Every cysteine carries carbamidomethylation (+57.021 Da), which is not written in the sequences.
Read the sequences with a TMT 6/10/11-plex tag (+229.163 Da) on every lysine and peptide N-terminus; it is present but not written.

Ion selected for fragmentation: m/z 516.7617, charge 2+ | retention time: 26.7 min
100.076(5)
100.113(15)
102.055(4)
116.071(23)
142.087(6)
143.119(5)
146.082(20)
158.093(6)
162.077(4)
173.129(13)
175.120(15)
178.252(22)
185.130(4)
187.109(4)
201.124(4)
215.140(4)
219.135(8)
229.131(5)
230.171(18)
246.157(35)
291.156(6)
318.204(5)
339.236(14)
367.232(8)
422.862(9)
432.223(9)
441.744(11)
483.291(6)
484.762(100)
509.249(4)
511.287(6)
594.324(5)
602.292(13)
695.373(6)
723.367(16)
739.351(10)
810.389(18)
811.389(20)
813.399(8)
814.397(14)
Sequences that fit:
1. HGSM(ox)EAR (0.99)
Explained intensity: 50%
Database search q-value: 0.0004
Protein match: Metal dependent phosphohydrolase (Dhaf_1260, B8G1A2)
Location: 66-72
Taxon: Desulfitobacterium hafniense
Residues the ladder does not order: G2-S3, M4-E5
Identified fragments: 175.120 [y1] | 246.157 [y2] | 367.232 [b1] | 511.287 [b3] | 158.093 [y1-NH3] | 229.131 [y2-NH3] | 602.292 [y6-CH4SO] | 594.324 [b4-CH4SO] | 723.367 [b5-CH4SO] | 339.236 [a1] | 483.291 [a3] | 484.762 [prec-CH4SO^2] | 102.055 [imm E] | 230.171 [intact tag]

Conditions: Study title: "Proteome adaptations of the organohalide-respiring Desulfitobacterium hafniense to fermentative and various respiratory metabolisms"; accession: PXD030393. The sample originates from Desulfitobacterium hafniense DCB-2. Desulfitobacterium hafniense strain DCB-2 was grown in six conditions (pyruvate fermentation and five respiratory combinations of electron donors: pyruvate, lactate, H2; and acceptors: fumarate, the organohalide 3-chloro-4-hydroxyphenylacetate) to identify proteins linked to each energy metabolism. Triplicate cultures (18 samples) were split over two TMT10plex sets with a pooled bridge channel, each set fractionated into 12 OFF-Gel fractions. Experimental condition: strain: DCB-2; material: cells; extract: OFF-Gel peptide fraction; fraction: 09. Proteolysis: trypsin. The peptide ions were fragmented by HCD; the mass spectrometer was Orbitrap Fusion Lumos.